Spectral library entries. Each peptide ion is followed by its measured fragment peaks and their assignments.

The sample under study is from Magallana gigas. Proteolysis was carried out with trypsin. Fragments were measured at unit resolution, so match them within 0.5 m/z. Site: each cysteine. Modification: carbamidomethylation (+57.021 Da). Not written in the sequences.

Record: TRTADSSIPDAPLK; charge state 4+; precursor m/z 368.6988
187.2:41 215.1:29 226.2:5 244.1:6 248.2:4 255.5:4 265.9:17 272.4:14 274.2:4 279.9:12
280.9:4 290.3:7 298.6:6 304.3:5 305.8:4 311.2:4 316.6:5 317.3:6 330.0:4 331.1:4
339.2:7 343.2:4 347.2:6 348.4:6 350.5:14 351.4:14 352.4:6 353.8:5 354.8:4 356.1:6
356.9:35[y3] 359.1:13[b3] 359.9:35[b7(2+)] 361.1:10 362.3:23 363.1:11 374.4:10 386.1:4 388.2:4 393.3:5
406.3:12 420.8:28[y8(2+)] 430.8:9 431.9:6 444.4:6 446.4:4 459.0:7 461.3:4 467.4:7 470.1:12
478.8:6 492.2:12 493.3:5 494.4:5 495.5:5 498.3:7 517.2:5 518.2:4 522.2:100[y10(2+)] 523.2:13
534.3:13 543.2:11[y5] 544.2:8 635.3:4
Assignment confidence: probable, 95%

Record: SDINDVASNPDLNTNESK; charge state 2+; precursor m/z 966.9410
527.3:5[b5-H2O] 545.2:5[b5] 578.3:8[y5] 609.2:6 626.3:5[b6-H2O] 627.4:8[b6-NH3] 644.3:11[b6] 645.4:7 680.3:5 691.5:4
692.4:26[y6] 693.4:7[y6 13C] 697.4:6[b7-H2O] 698.4:5 708.4:60 715.4:18[b7] 716.5:5[b7 13C] 785.4:4[b8-NH3] 788.7:3 791.1:4
800.6:5 802.5:8[b8] 803.4:7 805.4:6[y7] 809.7:6 866.4:8 881.5:12 882.5:9 883.4:6 898.4:18[b9-H2O]
899.4:18 900.4:9 916.4:26[b9] 917.4:10[b9 13C] 922.5:6 936.1:5 941.2:5 949.6:35 950.4:18 955.5:4
958.2:10[parent-H2O(2+)] 1000.4:7[y9-NH3] 1001.5:4[y9-NH3 13C] 1017.5:100[y9] 1018.5:56[y9 13C] 1019.4:9 1128.3:4 1131.5:29[y10] 1132.5:16[y10 13C] 1201.6:4[y11-NH3]
1218.6:37[y11] 1219.6:23[y11 13C] 1220.7:5 1225.6:4 1241.7:5[b12] 1271.7:6 1272.7:7[y12-NH3] 1273.6:6[y12-NH3 13C] 1289.6:48[y12] 1290.6:31[y12 13C]
1291.6:6 1355.6:8[b13] 1388.8:6[y13] 1389.8:9
Assignment confidence: confident, 99%

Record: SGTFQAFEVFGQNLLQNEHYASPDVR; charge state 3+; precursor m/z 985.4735
486.4:7[y4] 573.6:10 574.4:8 594.5:7[y10(2+)] 649.7:8 658.2:11 715.2:12 721.4:12 739.5:8[b7 or y19(3+)] 807.6:8[y7]
828.7:17[y14(2+)] 829.5:11 850.4:11[b8-H2O] 851.5:7[b8-H2O 13C] 868.4:8[b8] 884.7:7[b16(2+)] 893.7:8 904.4:25 921.2:55[y16(2+)] 922.1:34
931.9:24 932.7:7 942.8:8 945.5:8 949.5:14[b9-H2O] 950.5:10[b9-H2O 13C] 951.4:8 956.9:13 965.1:15 967.5:14[b9]
968.6:20 973.9:33 974.6:17 976.7:8 994.6:11[y17(2+)] 995.5:7 1044.4:54[y18(2+)] 1045.1:37 1096.5:11[b10-H2O] 1097.7:8[b10-H2O 13C]
1100.8:9 1108.8:67[y19(2+)] 1109.7:41 1114.7:12[b10] 1115.7:8[b10 13C] 1182.4:100[y20(2+)] 1183.2:48 1184.1:10 1192.1:14 1217.9:66[y21(2+)]
1218.8:58 1219.7:8 1235.2:12[b22(2+)] 1273.5:8 1274.4:7 1281.8:33[y22(2+)] 1282.8:26 1299.7:10[b12] 1332.7:9 1333.7:7
1341.3:26[b24(2+)] 1342.1:18 1342.8:11 1355.8:10
Assignment confidence: confident, 99%